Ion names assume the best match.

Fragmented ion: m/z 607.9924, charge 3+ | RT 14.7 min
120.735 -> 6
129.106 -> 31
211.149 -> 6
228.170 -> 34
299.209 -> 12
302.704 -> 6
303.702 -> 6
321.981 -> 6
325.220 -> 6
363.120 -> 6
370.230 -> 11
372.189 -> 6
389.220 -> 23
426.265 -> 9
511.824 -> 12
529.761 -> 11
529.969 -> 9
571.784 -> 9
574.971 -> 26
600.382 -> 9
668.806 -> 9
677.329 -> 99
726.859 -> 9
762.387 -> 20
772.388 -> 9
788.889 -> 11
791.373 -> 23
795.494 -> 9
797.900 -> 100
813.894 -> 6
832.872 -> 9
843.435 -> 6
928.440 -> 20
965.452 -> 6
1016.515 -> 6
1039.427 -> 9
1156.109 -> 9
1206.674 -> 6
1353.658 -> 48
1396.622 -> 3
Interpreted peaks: y4 (389.220), y7 (791.373), y8 (928.440), y12 (1353.658), y12++ (677.329), y13++ (726.859), y14++ (762.387), y15++ (797.900), y16+++ (574.971), b2 (228.170), b3 (299.209), y4-NH3 (372.189), y12-NH3++ (668.806), y15-H2O++ (788.889)
Match: VKAAVPSIQHC(pam)LDNGAK
Match confidence: 90%
Not ruled out: none in contention
PTMs: propionamide on C11 | Formula: C78H132N24O24S | Theoretical neutral mass: 1820.9567 Da | Order not fixed by the main ion series: P6-Q9, C11-D13, N14-K17

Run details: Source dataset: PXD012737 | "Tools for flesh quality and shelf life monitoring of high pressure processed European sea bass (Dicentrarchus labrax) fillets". In terms of species, the sample is from Dicentrarchus labrax. The sample: run type: pooled QC. The protease here was trypsin. Instrument: TripleTOF 5600.